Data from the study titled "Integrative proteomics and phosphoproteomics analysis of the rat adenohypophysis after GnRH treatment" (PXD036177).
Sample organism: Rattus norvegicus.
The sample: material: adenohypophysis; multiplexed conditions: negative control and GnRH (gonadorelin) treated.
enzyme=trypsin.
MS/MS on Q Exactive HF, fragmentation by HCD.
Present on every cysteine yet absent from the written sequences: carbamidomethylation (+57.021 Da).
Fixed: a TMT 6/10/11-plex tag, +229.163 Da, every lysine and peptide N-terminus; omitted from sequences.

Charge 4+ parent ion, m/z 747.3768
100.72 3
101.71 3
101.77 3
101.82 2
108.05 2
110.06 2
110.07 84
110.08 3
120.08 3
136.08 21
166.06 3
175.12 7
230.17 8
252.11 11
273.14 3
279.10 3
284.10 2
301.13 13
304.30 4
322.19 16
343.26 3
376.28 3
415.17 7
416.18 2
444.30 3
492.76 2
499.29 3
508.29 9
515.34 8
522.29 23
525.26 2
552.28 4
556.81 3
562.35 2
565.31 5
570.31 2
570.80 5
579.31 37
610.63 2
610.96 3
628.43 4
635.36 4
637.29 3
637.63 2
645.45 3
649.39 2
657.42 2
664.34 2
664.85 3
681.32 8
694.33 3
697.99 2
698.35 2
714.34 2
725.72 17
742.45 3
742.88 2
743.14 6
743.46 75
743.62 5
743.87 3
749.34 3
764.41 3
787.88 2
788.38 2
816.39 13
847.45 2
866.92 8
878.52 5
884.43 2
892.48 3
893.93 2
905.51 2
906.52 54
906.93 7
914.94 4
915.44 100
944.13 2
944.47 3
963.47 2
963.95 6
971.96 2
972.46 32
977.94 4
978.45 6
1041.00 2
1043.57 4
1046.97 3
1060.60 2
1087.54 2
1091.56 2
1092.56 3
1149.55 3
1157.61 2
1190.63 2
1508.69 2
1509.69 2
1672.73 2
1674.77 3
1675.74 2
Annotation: 110.07 immonium H; 120.08 immonium F; 136.08 immonium Y; 175.12 y1; 230.17 whole tag; 252.11 int. HN; 273.14 int. YH-CO; 279.10 int. DY; 301.13 int. YH; 322.19 y2; 343.26 b1; 415.17 int. YHN; 444.30 b2; 515.34 b3; 522.29 b7 2+; 552.28 y4; 570.31 b8-H2O 2+; 570.80 b8-NH3 2+; 579.31 b8 2+; 610.63 y13 3+; 610.96 y13 3+ isotope; 628.43 b4; 681.32 y5; 694.33 y15 3+; 714.34 y9 2+; 742.88 precursor-H2O 4+; 743.46 b5; 787.88 y10 2+; 788.38 y10 2+ isotope; 816.39 y11 2+; 866.92 y12 2+; 878.52 a6; 906.52 b6; 906.93 y13-NH3 2+; 915.44 y13 2+; 963.47 y14-H2O 2+; 963.95 y14-NH3 2+; 972.46 y14 2+; 1041.00 y15 2+; 1043.57 b7; 1157.61 b8
Rank 1: LTALDYHNPTGFNCKDETEFR (confidence 99%)
Precursor error: +2.8 ppm
Intensity explained: 77%
Bonds covered: 16 of 20
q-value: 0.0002
Order not fixed by the main ion series: N13-D16, T18-E19